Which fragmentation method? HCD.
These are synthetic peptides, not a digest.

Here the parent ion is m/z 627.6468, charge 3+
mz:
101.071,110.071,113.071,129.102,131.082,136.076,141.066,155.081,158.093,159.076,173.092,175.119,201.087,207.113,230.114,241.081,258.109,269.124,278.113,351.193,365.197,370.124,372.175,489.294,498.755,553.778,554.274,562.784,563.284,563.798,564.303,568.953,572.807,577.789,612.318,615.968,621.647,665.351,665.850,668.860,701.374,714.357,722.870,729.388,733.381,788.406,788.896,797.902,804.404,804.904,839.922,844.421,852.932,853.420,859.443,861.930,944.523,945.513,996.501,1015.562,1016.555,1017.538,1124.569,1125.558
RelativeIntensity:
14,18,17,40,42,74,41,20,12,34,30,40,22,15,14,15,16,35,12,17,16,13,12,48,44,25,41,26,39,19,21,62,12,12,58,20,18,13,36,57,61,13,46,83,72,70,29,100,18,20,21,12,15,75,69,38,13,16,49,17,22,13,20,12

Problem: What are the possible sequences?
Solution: GTQEELVQHASPDWKR (0.99)

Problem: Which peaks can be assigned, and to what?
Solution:
- y13^2, 797.902
- y14-17^2, 853.420
- y12^2, 733.381
- y6, 788.406
- y7, 859.443
- y5, 701.374
- y10^2, 612.318
- y11^2, 668.860
- y8, 996.501
- y3, 489.294
- y8^2, 498.755
- a2, 131.082
- b2-18, 141.066
- y9-17^2, 554.274
- y1, 175.119
- y14^2, 861.930
- b3-18, 269.124
- b2, 159.076
- y13-18^2, 788.896
- y9^2, 562.784
- y9-18^2, 553.778
- y9, 1124.569
- imm H, 110.071
- parent-18^3, 621.647
- y5^2, 351.193
- internal QE, 258.109
- y14-18^2, 852.932
- internal TQ, 230.114
- imm Q, 101.071
- internal EEL, 372.175
- y1-17, 158.093

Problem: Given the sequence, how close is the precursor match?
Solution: The error is +0.5 ppm, given a calculated m/z of 627.6465.

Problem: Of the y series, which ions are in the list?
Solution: y1, y3, y5, y6, y7, y8, y9, y10, y11, y12, y13 and y14.